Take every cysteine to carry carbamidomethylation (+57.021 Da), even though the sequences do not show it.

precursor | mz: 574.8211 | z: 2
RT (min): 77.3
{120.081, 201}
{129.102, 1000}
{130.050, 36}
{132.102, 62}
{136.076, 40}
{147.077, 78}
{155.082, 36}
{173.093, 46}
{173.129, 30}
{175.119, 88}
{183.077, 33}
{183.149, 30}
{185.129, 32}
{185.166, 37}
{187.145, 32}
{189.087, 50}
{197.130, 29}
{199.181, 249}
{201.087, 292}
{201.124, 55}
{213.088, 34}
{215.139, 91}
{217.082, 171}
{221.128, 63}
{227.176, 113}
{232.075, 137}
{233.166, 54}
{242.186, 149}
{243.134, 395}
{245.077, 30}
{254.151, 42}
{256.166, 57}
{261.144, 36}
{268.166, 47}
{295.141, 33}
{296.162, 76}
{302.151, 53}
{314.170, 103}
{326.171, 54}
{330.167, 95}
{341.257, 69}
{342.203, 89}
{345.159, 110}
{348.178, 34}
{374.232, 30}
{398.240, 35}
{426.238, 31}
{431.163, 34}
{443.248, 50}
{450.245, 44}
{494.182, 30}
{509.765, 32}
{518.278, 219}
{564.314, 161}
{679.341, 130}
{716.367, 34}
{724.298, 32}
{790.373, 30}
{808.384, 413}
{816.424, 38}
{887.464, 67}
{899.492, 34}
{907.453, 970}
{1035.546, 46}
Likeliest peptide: LKVEDFLER (confidence 0.99)
PTMs: none
Calculated monoisotopic mass: 1147.6237 Da
Matched intensity: 36%
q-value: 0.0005
Neutral mass: 1147.628 Da
Residues whose order the peaks leave open: F6-E8
Fragment annotation: [(120.081, "immonium F"), (175.119, "y1"), (242.186, "b2"), (341.257, "b3"), (509.765, "y8-NH3++"), (518.278, "y8++"), (564.314, "y4"), (679.341, "y5"), (790.373, "y6-H2O"), (808.384, "y6"), (907.453, "y7"), (1035.546, "y8")]

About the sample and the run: Source species: Danio rerio. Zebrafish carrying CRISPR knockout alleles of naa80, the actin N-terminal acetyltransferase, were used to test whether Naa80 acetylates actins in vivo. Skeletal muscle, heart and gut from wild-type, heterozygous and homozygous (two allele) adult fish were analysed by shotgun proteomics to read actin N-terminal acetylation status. Recorded for this sample: material: gut; genotype: wild type. For digestion, trypsin was used. Mass spectrometer: Orbitrap Exploris 480. Fragmentation method: HCD.